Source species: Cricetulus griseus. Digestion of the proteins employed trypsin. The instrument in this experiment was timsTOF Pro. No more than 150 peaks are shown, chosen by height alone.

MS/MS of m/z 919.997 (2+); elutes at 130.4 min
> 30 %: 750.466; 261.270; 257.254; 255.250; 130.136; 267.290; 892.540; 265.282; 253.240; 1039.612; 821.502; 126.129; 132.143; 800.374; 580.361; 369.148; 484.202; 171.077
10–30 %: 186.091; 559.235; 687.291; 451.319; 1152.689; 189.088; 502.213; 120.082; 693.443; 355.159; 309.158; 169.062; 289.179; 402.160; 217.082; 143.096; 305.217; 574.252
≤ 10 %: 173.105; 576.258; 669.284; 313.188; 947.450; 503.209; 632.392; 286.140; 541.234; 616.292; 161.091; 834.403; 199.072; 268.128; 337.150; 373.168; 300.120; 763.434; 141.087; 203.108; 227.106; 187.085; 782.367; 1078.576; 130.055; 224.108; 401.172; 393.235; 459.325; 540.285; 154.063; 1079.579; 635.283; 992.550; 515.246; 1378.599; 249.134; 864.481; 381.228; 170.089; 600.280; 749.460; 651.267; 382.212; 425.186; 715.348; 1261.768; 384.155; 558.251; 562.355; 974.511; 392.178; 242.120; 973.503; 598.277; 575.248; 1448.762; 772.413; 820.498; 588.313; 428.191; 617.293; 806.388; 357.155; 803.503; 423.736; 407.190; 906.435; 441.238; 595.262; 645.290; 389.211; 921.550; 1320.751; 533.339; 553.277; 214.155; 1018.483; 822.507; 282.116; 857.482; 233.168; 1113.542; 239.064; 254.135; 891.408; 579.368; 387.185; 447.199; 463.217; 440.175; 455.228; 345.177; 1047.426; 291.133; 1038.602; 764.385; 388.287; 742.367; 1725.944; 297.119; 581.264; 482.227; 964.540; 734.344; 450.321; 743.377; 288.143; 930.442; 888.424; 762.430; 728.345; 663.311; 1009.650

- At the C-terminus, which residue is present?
  Lysine, i.e. K.

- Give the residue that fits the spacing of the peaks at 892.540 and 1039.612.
  The match is phenylalanine (F): gap 147.072, residue mass 147.068.

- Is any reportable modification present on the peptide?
  Yes. To report: acetylation on the N-terminus and a TMTpro tag on K15.

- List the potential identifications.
  (ac)-AATSEGQLFAAGIEK(tmtpro)
Match probability: 0.99

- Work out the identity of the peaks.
  y1 +K(tmtpro) at 451.32; y2 +E at 580.36; y3 +I at 693.44; y4 +G at 750.47; y5 +A at 821.50; y6 +A at 892.54; y7 +F at 1039.61; y8 +L at 1152.69; y14 at 1725.94; b3 +(ac)-AAT at 286.14; b4 +S at 373.17; b5 +E at 502.21; b6 +G at 559.24; b7 +Q at 687.29; b8 +L at 800.37; b9 +F at 947.45; b10 +A at 1018.48; y2-18 at 562.36; y5-18 at 803.50; y10-17 at 1320.75; b3-18 at 268.13; b4-18 at 355.16; b5-18 at 484.20; b7-18 at 669.28; b8-18 at 782.37; a4 at 345.18; int. TS-28 at 161.09; int. TS-18 at 171.08; int. TS at 189.09; int. SE-18 at 199.07; int. SE at 217.08; int. AAGI at 313.19; int. SEGQ at 402.16; imm(F) at 120.08; reporter at 126.13; reporter at 130.14; reporter at 132.14; y5 iso1 at 822.51

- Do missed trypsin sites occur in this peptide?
  No missed sites.

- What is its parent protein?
  Nuclear-interacting partner of ALK (Zc3hc1, G3GZ63), residues 2 to 16.